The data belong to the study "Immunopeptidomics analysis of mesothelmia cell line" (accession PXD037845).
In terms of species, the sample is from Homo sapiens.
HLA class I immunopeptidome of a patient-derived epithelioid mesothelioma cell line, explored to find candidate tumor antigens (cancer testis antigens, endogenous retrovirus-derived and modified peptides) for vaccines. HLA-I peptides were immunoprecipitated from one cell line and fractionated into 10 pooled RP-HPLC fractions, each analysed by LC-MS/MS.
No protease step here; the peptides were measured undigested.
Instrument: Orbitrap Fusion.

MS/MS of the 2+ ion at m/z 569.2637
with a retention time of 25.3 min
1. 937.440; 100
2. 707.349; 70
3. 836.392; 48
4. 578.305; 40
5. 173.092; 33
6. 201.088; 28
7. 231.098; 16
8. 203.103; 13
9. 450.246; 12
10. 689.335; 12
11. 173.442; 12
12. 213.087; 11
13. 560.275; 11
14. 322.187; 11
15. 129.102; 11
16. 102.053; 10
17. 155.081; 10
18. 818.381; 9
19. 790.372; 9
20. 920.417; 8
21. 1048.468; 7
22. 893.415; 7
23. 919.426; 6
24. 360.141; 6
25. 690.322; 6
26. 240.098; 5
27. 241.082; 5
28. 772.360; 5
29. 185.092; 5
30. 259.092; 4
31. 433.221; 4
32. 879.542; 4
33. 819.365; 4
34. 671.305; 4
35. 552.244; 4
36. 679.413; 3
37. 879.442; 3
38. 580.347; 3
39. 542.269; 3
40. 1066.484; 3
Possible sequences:
1) AETEEQQRF | confident
Monoisotopic mass: 1136.5098 Da | Share of listed intensity explained: 81% | Cleavages seen: 7 of 8 | Organism: Homo sapiens | Residues the ladder does not order: R8-F9
Fragment assignments:
1. 937.440; 100 <y7+>
2. 707.349; 70 <y5+>
3. 836.392; 48 <y6+>
4. 578.305; 40 <y4+>
5. 173.092; 33 <a2+>
6. 201.088; 28 <b2+>
7. 231.098; 16 <int(ET)>
8. 203.103; 13 <int(ET-CO)>
9. 450.246; 12 <y3+>
10. 689.335; 12 <y5-H2O+>
11. 173.442; 12 <?>
12. 213.087; 11 <int(ET-H2O)>
13. 560.275; 11 <?>
14. 322.187; 11 <y2+>
15. 129.102; 11 <?>
16. 102.053; 10 <?>
17. 155.081; 10 <?>
18. 818.381; 9 <y6-H2O+>
19. 790.372; 9 <?>
20. 920.417; 8 <y7-NH3+>
21. 1048.468; 7 <y8-H2O+>
22. 893.415; 7 <?>
23. 919.426; 6 <y7-H2O+>
24. 360.141; 6 <int(ETE)>
25. 690.322; 6 <y5-NH3+>
26. 240.098; 5 <?>
27. 241.082; 5 <int(EE-H2O)>
28. 772.360; 5 <?>
29. 185.092; 5 <?>
30. 259.092; 4 <int(EE)>
31. 433.221; 4 <y3-NH3+>
32. 879.542; 4 <?>
33. 819.365; 4 <y6-NH3+>
34. 671.305; 4 <?>
35. 552.244; 4 <?>
36. 679.413; 3 <?>
37. 879.442; 3 <?>
38. 580.347; 3 <?>
39. 542.269; 3 <int(EQQR)>
40. 1066.484; 3 <y8+>